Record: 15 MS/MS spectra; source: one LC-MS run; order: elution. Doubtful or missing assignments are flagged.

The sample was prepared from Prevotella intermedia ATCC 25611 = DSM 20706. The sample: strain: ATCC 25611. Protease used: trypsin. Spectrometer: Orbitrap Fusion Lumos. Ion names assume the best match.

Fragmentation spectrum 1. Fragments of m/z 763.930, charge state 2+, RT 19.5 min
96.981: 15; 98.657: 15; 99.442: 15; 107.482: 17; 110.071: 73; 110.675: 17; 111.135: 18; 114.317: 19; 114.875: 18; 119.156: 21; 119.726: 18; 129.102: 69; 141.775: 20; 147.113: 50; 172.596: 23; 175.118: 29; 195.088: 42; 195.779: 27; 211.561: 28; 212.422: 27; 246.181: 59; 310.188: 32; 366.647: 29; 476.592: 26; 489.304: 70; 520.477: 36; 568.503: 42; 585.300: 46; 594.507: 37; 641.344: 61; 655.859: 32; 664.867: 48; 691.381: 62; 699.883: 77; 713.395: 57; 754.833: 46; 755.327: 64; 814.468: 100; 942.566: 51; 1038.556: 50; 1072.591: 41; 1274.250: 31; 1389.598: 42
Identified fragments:
  129.102 y1-H2O+
  147.113 y1+
  246.181 y2+
  310.188 b3-H2O+
  489.304 y5+
  585.300 b6+
  641.344 b13++
  699.883 y14++
  713.395 b7+
  814.468 y8+
  942.566 y9+
  1038.556 b10+
Best match: KAQGAEKPIDTAAVK
Assignment confidence: 90%
Alternative assignments: none

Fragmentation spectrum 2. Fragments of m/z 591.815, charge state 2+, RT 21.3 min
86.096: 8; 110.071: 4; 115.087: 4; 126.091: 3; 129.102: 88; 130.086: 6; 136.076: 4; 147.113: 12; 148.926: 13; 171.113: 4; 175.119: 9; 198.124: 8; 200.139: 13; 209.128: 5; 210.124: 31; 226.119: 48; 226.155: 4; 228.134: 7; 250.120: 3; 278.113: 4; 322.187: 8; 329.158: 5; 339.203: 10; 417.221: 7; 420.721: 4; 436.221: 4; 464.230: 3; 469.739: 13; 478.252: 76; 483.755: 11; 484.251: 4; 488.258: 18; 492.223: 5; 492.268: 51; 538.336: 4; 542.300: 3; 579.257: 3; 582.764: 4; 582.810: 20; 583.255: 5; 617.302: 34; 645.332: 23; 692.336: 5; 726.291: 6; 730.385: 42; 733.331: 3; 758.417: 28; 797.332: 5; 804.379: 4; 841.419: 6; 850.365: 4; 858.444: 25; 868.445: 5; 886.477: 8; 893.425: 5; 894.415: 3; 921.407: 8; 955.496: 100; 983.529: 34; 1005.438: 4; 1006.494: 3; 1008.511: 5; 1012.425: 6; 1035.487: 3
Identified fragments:
  86.096 imm. L/I
  175.119 y1+
  198.124 internal-PQ-CO
  200.139 a2+
  210.124 b2-H2O+
  226.119 internal-PQ
  226.155 internal-KP
  228.134 b2+
  339.203 internal-PQI
  417.221 y3+
  420.721 y7-H2O++
  436.221 b4-NH3+
  469.739 y8-NH3++
  478.252 y8++
  488.258 y4+
  542.300 y9++
  582.810 parent-H2O++
  617.302 y5+
  730.385 y6+
  841.419 y7-NH3+
  858.444 y7+
  955.496 y8+
  1008.511 b9+
Best match: (fo)-AKPQIEANQR
Assignment confidence: 65%
Alternative assignments: AK(fo)PQIEANQR (confidence 20%); none of these (confidence 15%)

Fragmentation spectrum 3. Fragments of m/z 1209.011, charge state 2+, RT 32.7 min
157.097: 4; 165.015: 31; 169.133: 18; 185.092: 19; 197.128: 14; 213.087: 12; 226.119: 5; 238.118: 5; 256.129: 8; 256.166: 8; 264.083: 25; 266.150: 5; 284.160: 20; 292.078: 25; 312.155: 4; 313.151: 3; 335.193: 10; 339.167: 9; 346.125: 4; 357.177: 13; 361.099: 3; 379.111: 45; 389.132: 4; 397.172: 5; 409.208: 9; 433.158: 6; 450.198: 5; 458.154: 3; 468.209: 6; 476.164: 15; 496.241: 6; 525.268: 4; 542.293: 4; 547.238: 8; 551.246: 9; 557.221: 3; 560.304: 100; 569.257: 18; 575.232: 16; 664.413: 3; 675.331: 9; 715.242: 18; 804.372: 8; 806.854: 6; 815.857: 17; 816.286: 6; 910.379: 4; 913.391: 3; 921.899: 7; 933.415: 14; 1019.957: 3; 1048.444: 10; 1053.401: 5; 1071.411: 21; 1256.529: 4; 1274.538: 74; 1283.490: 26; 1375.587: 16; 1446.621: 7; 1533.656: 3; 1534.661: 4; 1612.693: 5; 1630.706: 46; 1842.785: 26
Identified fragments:
  557.221 b4-H2O+
  575.232 b4+
  1071.411 b17++
Best match: EC(cam)REGGLNMNFM(ox)ESYFC(cam)QK via the M+1 peak
Assignment confidence: 15%
Alternative assignments: EC(cam)REGGLNM(ox)NFMESYFC(cam)QK via the M+1 peak (confidence 10%); none of these (confidence 75%)

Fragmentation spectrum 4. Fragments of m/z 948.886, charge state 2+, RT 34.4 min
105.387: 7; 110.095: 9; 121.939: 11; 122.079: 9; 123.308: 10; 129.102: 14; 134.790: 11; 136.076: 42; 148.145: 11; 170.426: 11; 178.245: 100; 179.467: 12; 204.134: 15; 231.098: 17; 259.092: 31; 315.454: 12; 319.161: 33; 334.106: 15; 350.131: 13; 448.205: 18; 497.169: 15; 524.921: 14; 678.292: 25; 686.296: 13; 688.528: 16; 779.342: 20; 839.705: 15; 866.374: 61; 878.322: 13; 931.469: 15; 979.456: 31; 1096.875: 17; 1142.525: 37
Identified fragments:
  129.102 y1-H2O+
  136.076 imm. Y
  204.134 y2+
  231.098 a2+
  259.092 b2+
  319.161 y3+
  334.106 internal-GEM(ox)
  448.205 y4+
  497.169 internal-YGEM(ox)
  678.292 y6+
  779.342 y7+
  866.374 y8+
  979.456 y9+
  1142.525 y10+
Best match: EEYGEM(ox)YLSTSE(me)EDGK
Assignment confidence: 80%
Alternative assignments: EEYGEM(ox)YLSTSEE(me)DGK (confidence 5%)

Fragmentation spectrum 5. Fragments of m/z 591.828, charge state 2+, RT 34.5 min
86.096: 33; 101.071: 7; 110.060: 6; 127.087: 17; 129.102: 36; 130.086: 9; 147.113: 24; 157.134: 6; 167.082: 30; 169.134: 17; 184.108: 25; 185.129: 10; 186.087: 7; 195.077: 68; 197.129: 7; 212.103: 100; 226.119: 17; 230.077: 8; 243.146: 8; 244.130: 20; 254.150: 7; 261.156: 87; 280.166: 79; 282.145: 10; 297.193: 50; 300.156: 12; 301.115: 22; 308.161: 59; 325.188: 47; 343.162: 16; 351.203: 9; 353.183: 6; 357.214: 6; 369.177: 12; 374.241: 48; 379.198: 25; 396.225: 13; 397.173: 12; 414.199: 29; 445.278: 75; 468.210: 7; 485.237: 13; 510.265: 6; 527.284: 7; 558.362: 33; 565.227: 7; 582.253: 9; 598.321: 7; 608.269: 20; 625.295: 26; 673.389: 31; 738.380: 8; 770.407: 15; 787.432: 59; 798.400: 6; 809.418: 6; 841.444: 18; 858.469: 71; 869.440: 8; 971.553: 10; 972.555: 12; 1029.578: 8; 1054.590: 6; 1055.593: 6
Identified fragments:
  86.096 imm. L/I
  101.071 imm. Q
  127.087 a1+
  129.102 y1-H2O+
  130.086 y1-NH3+
  147.113 y1+
  157.134 internal-LA-CO
  184.108 a2+
  185.129 internal-LA
  186.087 internal-AN
  195.077 b2-NH3+
  212.103 b2+
  230.077 internal-ND
  243.146 y2-H2O+
  244.130 y2-NH3+
  261.156 y2+
  297.193 a3+
  300.156 internal-DIA
  301.115 internal-AND
  308.161 b3-NH3+
  325.188 b3+
  343.162 internal-NDI
  357.214 y3-NH3+
  374.241 y3+
  379.198 b4-NH3+
  396.225 b4+
  414.199 internal-LAND
  445.278 y4+
  510.265 b5+
  558.362 y5+
  608.269 b6-NH3+
  625.295 b6+
  673.389 y6+
  738.380 b7+
  770.407 y7-NH3+
  787.432 y7+
  809.418 b8+
  841.444 y8-NH3+
  858.469 y8+
  971.553 y9+
  972.555 y9+ isotope
Best match: (+26)-QGLANDIALNK
Assignment confidence: 75%
Alternative assignments: none of these (confidence 25%)

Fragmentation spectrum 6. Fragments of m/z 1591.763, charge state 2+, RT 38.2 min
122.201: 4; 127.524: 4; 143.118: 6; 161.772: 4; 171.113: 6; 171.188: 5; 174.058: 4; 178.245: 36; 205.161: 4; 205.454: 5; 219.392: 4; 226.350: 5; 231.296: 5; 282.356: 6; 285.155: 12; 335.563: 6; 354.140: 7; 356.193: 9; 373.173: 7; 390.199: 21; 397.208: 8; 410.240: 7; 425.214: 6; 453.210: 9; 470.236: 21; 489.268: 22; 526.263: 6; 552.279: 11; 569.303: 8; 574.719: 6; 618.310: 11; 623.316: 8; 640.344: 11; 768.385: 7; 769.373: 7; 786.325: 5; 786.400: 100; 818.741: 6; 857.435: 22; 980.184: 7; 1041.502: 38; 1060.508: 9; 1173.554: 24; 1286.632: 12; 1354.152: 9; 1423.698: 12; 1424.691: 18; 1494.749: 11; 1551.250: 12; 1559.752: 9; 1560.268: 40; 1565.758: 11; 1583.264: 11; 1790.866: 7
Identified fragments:
  143.118 a2+
  171.113 b2+
  285.155 b3+
  356.193 b4+
  373.173 y3-NH3+
  390.199 y3+
  397.208 internal-PAEV
  453.210 b6-NH3+
  470.236 b6+
  489.268 y4+
  552.279 b7-NH3+
  569.303 b7+
  618.310 y5+
  623.316 b8-NH3+
  640.344 b8+
  768.385 y7-H2O+
  769.373 y7-NH3+
  786.400 y7+
  857.435 y8+
  1041.502 y9-H2O+
  1173.554 y10+
  1286.632 y11+
  1423.698 y12+
  1424.691 y12+ isotope
  1494.749 y13+
  1565.758 y14+
  1583.264 parent-NH3++
Best match: AVNAGGVATSGLEM(ox)TQNAAHLNW(ox)APAEVNEK
Assignment confidence: 75%
Alternative assignments: none of these (confidence 25%)

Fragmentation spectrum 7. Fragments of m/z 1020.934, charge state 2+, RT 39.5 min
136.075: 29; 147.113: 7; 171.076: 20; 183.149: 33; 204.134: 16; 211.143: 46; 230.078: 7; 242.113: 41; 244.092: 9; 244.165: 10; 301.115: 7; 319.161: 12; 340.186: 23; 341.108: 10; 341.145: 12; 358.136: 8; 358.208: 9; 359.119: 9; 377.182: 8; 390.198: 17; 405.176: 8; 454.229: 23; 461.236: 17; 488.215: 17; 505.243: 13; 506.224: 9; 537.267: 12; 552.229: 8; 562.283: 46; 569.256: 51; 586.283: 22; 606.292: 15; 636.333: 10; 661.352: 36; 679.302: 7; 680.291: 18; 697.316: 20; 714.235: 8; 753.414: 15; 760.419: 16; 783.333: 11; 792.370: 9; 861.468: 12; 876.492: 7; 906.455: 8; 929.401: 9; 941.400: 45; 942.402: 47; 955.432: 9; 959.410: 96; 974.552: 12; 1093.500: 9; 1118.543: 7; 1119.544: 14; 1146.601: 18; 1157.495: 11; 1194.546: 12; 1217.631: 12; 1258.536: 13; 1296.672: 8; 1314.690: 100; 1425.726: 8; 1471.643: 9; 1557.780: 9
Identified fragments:
  136.075 imm. Y
  147.113 y1+
  171.076 b2+
  242.113 b3+
  244.165 y2+
  358.208 y3+
  377.182 a4+
  405.176 b4+
  488.215 b5-H2O+
  505.243 y4+
  506.224 b5+
  606.292 y5+
  783.333 b7+
  792.370 y6+
  955.432 y7+
  1093.500 y9-CH4SO+
  1157.495 y9+
  1194.546 y10-CH4SO+
  1258.536 y10+
  1471.643 y12-CH4SO+
Best match: (+26)-SGAYTNYTSDYWTM(ox)NPK
Assignment confidence: 85%
Alternative assignments: none of these (confidence 15%)

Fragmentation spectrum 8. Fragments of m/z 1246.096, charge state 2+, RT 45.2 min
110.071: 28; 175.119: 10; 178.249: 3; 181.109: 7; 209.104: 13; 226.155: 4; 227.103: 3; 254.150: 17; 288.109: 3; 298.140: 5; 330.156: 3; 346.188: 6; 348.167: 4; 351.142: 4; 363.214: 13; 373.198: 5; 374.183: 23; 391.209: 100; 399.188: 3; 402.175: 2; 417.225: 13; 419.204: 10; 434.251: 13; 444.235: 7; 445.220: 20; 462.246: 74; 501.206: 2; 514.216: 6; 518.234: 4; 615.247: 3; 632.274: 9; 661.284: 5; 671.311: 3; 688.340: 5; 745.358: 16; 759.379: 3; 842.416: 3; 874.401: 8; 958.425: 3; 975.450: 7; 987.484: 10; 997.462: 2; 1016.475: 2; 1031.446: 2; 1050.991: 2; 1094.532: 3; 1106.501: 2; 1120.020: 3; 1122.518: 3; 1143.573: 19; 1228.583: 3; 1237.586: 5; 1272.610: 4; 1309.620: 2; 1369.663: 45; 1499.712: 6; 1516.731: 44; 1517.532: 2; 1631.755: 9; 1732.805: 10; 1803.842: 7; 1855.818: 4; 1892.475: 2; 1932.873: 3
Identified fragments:
  110.071 imm. H
  175.119 y1+
  181.109 internal-HA-CO
  209.104 internal-HA
  226.155 a2+
  227.103 internal-PE
  254.150 b2+
  298.140 internal-APE
  363.214 a3+
  373.198 b3-H2O+
  374.183 b3-NH3+
  391.209 b3+
  399.188 internal-PEAT
  434.251 a4+
  444.235 b4-H2O+
  445.220 b4-NH3+
  462.246 b4+
  501.206 y4-NH3+
  514.216 internal-PEATD
  518.234 y4+
  615.247 y5-NH3+
  632.274 y5+
  661.284 internal-PEATDF
  671.311 b6-NH3+
  688.340 b6+
  745.358 y6+
  759.379 b7+
  842.416 b8-H2O+
  874.401 y7+
  958.425 b9-NH3+
  975.450 b9+
  987.484 y8+
  1050.991 y19++
  1122.518 b10+
  1143.573 y10+
  1237.586 parent-NH3++
  1272.610 y11+
  1369.663 y12+
  1499.712 y13-NH3+
  1516.731 y13+
  1631.755 y14+
  1732.805 y15+
  1803.842 y16+
  1932.873 y17+
Best match: (+26)-LNHAPEATDFPEGVIELNNNDR
Assignment confidence: 90%
Alternative assignments: none

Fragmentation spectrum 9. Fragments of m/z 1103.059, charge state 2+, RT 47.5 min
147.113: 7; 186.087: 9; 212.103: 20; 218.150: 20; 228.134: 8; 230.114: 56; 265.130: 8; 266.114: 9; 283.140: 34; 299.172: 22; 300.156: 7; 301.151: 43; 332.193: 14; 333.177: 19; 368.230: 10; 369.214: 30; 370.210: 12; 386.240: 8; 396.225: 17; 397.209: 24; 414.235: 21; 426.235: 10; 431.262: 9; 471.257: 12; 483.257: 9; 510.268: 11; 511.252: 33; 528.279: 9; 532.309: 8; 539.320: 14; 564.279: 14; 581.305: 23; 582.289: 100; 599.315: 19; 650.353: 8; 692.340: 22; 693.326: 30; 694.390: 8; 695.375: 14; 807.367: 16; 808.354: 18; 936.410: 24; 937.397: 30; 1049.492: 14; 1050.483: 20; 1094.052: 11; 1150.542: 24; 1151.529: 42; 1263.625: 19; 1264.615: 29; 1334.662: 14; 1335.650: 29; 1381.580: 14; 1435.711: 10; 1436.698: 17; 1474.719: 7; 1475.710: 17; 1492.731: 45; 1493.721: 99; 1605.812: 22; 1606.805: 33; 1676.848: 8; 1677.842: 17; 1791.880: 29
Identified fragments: no assignments
Best match: no reliable match

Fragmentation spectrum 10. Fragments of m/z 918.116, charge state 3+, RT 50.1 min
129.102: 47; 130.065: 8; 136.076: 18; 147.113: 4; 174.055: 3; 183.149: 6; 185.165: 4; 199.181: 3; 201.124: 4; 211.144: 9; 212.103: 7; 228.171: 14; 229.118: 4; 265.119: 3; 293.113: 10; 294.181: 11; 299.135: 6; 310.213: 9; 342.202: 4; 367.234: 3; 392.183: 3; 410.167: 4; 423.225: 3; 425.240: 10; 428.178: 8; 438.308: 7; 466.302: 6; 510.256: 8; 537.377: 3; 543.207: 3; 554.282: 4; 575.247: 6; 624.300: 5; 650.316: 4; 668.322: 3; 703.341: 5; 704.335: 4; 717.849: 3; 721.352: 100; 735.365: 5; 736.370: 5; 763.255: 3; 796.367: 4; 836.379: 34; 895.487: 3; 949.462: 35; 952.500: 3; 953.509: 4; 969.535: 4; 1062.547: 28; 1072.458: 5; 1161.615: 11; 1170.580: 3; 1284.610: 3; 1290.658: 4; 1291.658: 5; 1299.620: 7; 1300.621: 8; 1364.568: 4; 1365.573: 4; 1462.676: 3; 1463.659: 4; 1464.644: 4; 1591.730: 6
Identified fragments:
  129.102 y1-H2O+
  136.076 imm. Y
  147.113 y1+
  201.124 internal-EV-CO
  211.144 b2-NH3+
  212.103 internal-PN
  228.171 b2+
  229.118 internal-EV
  265.119 internal-EY-CO
  293.113 internal-EY
  294.181 y2+
  299.135 internal-PNS
  310.213 internal-PLV
  342.202 internal-EVL
  392.183 internal-YEV
  423.225 y3+
  425.240 internal-PLVD
  428.178 internal-PNSE
  438.308 b4+
  510.256 y4+
  537.377 b5+
  554.282 internal-PLVDE
  575.247 internal-PNSEF
  624.300 y5+
  650.316 b11++
  668.322 internal-PLVDEN
  703.341 y6-H2O+
  721.352 y6+
  796.367 b13++
  836.379 y7+
  895.487 b8+
  949.462 y8+
  1062.547 y9+
  1161.615 y10+
  1170.580 b10+
  1290.658 y11+
  1291.658 y11+ isotope
  1299.620 b11+
  1300.621 b11+ isotope
  1462.676 b12+
  1591.730 b13+
Best match: VKPLVDENGW(diox)EYEVLLDPNSEFK
Assignment confidence: 90%
Alternative assignments: none

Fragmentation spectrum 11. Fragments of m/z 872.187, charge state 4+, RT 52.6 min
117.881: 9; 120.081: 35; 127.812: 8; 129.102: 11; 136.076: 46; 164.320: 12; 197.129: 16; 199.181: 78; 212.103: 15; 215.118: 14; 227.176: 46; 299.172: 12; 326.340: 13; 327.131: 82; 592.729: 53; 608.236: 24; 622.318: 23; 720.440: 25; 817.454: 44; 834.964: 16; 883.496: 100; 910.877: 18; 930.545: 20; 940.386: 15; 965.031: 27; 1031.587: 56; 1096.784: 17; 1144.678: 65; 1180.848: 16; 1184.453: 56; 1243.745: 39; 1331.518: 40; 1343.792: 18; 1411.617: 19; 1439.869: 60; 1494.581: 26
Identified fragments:
  120.081 imm. F
  129.102 y1-H2O+
  136.076 imm. Y
  197.129 internal-PV
  199.181 a2+
  212.103 internal-PN
  227.176 b2+
  327.131 internal-PND
  608.236 internal-PDEHE
  622.318 internal-PNDPVV
  720.440 y13++
  817.454 y7+
  834.964 y15++
  883.496 y16++
  930.545 y8+
  965.031 y17++
  1031.587 y9+
  1144.678 y10+
  1243.745 y11+
  1439.869 y13+
Best match: IIPDEHEFNAEDFYPNDPVVITISHLGYIK
Assignment confidence: 90%
Alternative assignments: none

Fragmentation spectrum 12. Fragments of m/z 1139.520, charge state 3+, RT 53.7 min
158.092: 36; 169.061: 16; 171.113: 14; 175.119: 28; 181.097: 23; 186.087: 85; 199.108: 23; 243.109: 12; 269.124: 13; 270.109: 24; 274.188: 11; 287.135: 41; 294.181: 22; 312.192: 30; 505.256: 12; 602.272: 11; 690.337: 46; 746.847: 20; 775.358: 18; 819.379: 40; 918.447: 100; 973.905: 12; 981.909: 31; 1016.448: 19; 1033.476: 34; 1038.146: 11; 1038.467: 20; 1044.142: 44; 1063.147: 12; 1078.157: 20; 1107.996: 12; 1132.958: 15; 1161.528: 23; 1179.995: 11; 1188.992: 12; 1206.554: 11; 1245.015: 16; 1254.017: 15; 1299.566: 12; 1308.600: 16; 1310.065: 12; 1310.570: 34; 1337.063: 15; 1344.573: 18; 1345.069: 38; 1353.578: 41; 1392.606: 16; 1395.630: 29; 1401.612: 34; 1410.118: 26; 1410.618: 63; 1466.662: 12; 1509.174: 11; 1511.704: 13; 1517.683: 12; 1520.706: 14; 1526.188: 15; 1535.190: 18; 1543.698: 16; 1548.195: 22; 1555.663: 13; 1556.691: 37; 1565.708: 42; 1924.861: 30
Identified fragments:
  158.092 a2+
  169.061 b2-NH3+
  171.113 internal-LG
  175.119 y1+
  181.097 internal-TP-H2O
  186.087 b2+
  199.108 internal-TP
  269.124 b3-H2O+
  270.109 b3-NH3+
  274.188 y2+
  287.135 b3+
  294.181 internal-PTI-H2O
  312.192 internal-PTI
  505.256 y4+
  602.272 y5-NH3+
  690.337 y6+
  819.379 y7+
  918.447 y8+
  1016.448 y9-NH3+
  1033.476 y9+
  1044.142 y28+++
  1161.528 y10+
  1179.995 y21-H2O++
  1188.992 y21++
  1245.015 y22-NH3++
  1308.600 y11+
  1310.065 y23++
  1310.570 y23++ isotope
  1344.573 y24-H2O++
  1345.069 y24-NH3++
  1353.578 y24++
  1395.630 y12+
  1401.612 y25-NH3++
  1410.118 y25++
  1410.618 y25++ isotope
  1466.662 y26++
  1555.663 y13+
  1565.708 y28++
  1924.861 y17+
Best match: NATPTILSIELGEDGIAQC(cam)SFQDVEANC(cam)AVR with a calcium ion in place of two protons (+37.947 Da); the site is not settled
Assignment confidence: 90%
Alternative assignments: none

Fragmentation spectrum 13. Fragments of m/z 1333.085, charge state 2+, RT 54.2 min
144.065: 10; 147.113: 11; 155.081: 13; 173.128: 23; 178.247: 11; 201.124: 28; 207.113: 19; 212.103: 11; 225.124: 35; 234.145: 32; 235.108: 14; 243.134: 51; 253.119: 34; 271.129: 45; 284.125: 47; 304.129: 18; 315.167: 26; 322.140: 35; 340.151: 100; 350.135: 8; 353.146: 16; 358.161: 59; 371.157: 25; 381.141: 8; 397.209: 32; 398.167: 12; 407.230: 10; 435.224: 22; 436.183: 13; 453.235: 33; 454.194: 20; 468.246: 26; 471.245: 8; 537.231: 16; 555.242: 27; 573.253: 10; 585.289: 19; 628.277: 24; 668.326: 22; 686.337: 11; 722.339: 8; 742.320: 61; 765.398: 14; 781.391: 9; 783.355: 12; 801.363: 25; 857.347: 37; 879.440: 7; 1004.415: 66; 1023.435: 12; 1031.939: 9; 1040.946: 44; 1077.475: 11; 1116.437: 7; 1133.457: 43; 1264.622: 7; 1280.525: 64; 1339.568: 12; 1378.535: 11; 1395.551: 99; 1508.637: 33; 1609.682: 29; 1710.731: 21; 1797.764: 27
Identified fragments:
  144.065 a1+
  147.113 y1+
  155.081 internal-PG
  173.128 internal-SL-CO
  201.124 internal-SL
  207.113 internal-AY-CO
  212.103 internal-NP
  234.145 y2+
  235.108 internal-AY
  243.134 a2+
  253.119 b2-H2O+
  271.129 b2+
  284.125 internal-PGE
  304.129 internal-AYS-H2O
  315.167 internal-SLN
  322.140 internal-AYS
  340.151 b3-H2O+
  358.161 b3+
  371.157 internal-PGES
  397.209 y3+
  398.167 internal-NPGE
  453.235 b4-H2O+
  468.246 y4+
  471.245 b4+
  573.253 internal-PGESTT
  585.289 b5+
  628.277 y5+
  722.339 b7-NH3+
  742.320 y6+
  857.347 y7+
  1004.415 y8+
  1031.939 y18-H2O++
  1040.946 y18++
  1116.437 y9-NH3+
  1133.457 y9+
  1280.525 y10+
  1378.535 y11-NH3+
  1395.551 y11+
  1508.637 y12+
  1609.682 y13+
  1710.731 y14+
  1797.764 y15+
Best match: (ac)-EVSLNPGESTTIDFEFDNC(cam)AYSK
Assignment confidence: 90%
Alternative assignments: none

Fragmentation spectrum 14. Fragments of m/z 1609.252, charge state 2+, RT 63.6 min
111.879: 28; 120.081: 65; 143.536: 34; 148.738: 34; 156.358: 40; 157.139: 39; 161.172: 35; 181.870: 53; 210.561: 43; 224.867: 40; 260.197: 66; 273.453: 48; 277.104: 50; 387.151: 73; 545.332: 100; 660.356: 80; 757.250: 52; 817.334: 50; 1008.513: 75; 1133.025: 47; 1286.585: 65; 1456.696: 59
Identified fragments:
  120.081 imm. F
  260.197 y2+
  387.151 internal-PSSD
  545.332 y5+
  660.356 y6+
  1008.513 y9+
  1286.585 y11+
  1456.696 y13+
Best match: EYGFVFPSSDIYDGLAAVYDYGQN(deam)GVELK
Assignment confidence: 60%
Alternative assignments: none of these (confidence 40%)

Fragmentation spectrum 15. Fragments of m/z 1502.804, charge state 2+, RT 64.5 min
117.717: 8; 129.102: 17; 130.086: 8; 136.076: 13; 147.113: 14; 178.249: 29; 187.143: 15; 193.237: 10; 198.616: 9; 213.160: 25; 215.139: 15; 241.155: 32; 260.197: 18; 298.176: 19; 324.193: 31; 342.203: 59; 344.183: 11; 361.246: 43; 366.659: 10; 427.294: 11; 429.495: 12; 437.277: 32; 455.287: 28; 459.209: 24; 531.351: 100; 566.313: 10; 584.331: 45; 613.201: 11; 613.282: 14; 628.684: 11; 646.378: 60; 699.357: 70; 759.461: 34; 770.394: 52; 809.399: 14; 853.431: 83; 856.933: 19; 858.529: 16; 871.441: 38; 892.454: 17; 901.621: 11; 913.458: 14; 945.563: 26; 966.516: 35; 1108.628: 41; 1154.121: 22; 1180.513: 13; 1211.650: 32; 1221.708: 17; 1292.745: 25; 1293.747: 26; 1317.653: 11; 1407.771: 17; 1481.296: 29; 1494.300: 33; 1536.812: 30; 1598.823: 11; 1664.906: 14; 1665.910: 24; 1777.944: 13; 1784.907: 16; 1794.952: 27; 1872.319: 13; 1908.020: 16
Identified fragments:
  129.102 y1-H2O+
  130.086 y1-NH3+
  136.076 imm. Y
  147.113 y1+
  187.143 internal-LT-CO
  213.160 a2+
  215.139 internal-LT
  241.155 b2+
  260.197 y2+
  324.193 b3-H2O+
  342.203 b3+
  344.183 internal-TLE
  361.246 y3+
  427.294 a4+
  437.277 b4-H2O+
  455.287 b4+
  459.209 internal-TLED
  531.351 y5+
  566.313 b5-H2O+
  584.331 b5+
  646.378 y6+
  699.357 b6+
  759.461 y7+
  770.394 b7+
  853.431 b8-H2O+
  856.933 b15++
  858.529 y8+
  871.441 b8+
  892.454 b16++
  945.563 y9+
  966.516 b9-H2O+
  1108.628 y10+
  1211.650 b11+
  1221.708 y11+
  1292.745 y12+
  1293.747 y12+ isotope
  1407.771 y13+
  1494.300 parent-NH3++
  1536.812 y14+
  1664.906 y15+
  1665.910 y15+ isotope
Best match: (+26)-TLTLEDATINIEKEDAIYSVIDGLTLK
Assignment confidence: 90%
Alternative assignments: none